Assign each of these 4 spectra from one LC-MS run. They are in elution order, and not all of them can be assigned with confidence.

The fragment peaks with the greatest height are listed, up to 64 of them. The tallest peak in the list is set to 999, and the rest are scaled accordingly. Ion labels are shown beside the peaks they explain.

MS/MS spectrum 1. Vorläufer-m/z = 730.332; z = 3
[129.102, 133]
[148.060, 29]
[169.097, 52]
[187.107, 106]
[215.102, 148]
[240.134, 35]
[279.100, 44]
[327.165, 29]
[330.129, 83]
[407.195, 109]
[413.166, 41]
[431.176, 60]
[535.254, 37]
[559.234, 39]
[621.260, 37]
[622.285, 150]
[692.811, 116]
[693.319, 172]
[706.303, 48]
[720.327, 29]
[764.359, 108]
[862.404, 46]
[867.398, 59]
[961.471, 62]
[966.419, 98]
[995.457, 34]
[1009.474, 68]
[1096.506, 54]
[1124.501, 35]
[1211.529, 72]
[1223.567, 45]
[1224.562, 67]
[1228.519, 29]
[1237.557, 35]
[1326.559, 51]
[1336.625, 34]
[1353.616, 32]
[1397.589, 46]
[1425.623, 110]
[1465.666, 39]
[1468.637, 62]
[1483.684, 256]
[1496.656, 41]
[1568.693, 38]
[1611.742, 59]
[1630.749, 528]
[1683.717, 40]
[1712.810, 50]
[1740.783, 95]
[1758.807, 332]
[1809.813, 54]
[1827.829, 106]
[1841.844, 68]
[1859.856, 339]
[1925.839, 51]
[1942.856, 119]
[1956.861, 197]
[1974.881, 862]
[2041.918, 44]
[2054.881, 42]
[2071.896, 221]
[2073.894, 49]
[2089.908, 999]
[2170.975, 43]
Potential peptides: no confident match
Measured neutral mass: 2187.974 Da

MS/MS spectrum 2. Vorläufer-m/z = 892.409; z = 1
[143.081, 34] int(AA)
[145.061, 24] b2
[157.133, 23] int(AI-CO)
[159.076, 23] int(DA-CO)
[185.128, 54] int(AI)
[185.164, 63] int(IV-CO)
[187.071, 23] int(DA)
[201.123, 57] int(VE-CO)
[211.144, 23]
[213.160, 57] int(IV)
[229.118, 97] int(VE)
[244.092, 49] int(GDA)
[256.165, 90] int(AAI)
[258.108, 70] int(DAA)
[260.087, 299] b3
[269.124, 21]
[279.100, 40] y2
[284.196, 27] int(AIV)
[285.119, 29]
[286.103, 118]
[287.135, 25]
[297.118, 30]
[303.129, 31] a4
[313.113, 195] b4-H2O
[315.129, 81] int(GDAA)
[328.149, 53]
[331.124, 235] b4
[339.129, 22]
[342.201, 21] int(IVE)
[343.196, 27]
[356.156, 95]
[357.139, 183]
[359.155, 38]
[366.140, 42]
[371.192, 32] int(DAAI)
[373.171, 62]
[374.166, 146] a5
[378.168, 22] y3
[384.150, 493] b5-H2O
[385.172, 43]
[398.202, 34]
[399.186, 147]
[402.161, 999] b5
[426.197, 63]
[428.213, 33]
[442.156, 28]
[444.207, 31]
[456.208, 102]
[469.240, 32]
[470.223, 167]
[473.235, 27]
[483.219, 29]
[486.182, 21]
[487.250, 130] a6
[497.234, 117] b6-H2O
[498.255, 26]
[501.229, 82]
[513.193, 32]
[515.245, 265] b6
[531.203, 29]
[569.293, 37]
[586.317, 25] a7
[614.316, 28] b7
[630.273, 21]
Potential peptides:
#1 SGDAAIVEM (prob. 0.90)
Protein match: Elongation factor 1-alpha 2 (EEF1A2, Q05639); Residues: 396-404; Measured neutral mass: 891.402 Da

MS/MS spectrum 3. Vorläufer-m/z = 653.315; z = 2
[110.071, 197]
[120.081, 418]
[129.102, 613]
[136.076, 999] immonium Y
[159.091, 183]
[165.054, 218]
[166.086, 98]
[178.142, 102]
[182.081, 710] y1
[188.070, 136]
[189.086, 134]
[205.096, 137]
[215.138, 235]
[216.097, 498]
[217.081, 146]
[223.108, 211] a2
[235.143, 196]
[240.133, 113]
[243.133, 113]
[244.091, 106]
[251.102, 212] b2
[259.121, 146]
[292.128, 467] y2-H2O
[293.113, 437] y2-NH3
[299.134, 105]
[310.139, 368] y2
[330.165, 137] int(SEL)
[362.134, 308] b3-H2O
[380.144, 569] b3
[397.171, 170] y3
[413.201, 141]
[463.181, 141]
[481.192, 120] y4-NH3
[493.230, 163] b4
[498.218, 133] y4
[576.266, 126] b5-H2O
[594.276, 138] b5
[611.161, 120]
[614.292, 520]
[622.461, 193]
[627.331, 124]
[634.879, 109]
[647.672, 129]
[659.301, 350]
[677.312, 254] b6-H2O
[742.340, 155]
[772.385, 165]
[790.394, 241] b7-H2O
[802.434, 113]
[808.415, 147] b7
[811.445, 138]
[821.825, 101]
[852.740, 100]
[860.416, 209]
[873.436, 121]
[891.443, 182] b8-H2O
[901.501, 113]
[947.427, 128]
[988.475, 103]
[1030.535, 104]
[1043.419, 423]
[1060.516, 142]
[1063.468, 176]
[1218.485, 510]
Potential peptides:
#1 YSELTTLTSQY (prob. 0.99)
Protein match: Plectin (PLEC, Q15149); Residues: 1460-1470; Measured neutral mass: 1304.615 Da

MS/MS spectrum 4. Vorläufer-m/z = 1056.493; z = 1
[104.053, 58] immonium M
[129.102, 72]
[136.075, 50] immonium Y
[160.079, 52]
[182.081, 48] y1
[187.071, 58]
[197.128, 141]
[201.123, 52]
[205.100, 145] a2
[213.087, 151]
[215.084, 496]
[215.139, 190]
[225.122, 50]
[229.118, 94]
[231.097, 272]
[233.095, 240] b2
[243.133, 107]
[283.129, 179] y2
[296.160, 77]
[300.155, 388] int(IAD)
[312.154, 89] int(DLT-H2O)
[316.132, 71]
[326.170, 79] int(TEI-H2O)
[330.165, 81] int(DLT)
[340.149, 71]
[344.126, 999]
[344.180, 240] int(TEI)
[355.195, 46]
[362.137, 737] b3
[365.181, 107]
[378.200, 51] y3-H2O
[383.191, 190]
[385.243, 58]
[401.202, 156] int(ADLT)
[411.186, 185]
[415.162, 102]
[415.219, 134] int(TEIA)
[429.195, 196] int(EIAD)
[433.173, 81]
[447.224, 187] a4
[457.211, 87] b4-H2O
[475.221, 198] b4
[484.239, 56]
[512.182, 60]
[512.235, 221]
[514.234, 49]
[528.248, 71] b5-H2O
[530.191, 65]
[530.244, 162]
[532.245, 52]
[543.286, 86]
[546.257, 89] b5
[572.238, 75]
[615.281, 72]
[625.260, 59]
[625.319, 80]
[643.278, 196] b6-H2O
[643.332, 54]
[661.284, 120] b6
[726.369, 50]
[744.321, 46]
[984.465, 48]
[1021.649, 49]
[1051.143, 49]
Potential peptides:
#1 MTEIADLTY (prob. 0.95)
Protein match: Epsin-2 (EPN2, O95208); Residues: 40-48; Measured neutral mass: 1055.486 Da

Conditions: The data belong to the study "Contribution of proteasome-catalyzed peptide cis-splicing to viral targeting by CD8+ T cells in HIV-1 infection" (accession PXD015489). The specimen is from Homo sapiens. Cells lysed, HLA-I complexes immunoprecipitated with W6/32, peptides acid-eluted, RP-HPLC fractionated (odd/even pools without beta2-microglobulin), label-free LC-MS/MS on Orbitrap Fusion Lumos with de novo sequencing. Recorded for this sample: strain: C8166; material: T cell line cells; treatment: uninfected; extract: HLA class I-bound peptides (W6/32 immunoprecipitation). Prep note: protease digestion skipped. Mass spectrometer used: Orbitrap Fusion Lumos.